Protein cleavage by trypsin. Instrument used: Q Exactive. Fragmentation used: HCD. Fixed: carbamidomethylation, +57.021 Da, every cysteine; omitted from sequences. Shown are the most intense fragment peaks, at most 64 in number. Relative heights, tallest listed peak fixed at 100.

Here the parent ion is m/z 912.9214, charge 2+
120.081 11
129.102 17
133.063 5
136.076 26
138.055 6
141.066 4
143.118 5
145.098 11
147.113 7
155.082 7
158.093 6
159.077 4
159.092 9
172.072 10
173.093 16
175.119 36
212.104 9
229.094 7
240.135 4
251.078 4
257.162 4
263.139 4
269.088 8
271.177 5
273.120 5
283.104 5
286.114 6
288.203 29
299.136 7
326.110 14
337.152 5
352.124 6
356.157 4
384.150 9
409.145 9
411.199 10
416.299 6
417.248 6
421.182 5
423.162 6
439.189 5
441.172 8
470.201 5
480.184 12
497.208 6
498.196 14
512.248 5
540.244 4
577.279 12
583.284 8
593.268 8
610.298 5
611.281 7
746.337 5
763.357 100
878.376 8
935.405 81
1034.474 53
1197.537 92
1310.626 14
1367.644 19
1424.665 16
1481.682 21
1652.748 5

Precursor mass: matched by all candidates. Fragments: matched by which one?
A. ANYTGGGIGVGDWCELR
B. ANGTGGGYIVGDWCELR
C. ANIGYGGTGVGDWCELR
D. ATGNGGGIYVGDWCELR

Select D (ATGNGGGIYVGDWCELR).

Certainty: confident
Labelled peaks: 763.357: y5, 1197.537: y9, 935.405: y7, 1034.474: y8, 175.119: y1, 288.203: y2, 136.076: imm Y, 1481.682: y13, 1367.644: y11, 1424.665: y12, 173.093: b2, 498.196: b7-17, 1310.626: y10, 577.279: y4, 145.098: a2, 172.072: int(GN), 212.104: b3-18, 384.150: b5-17, 159.092: imm W, 878.376: y6, 441.172: b6-17, 229.094: int(GNG), 155.082: b2-18, 611.281: b8-17, 497.208: b7-18, 286.114: int(GNGG), 417.248: y3, 158.093: y1-17, 610.298: b8-18, 273.120: int(TGN), 746.337: y5-17, 1652.748: y15, 271.177: y2-17, 263.139: int(YV), 141.066: int(TG-18), 159.077: int(TG)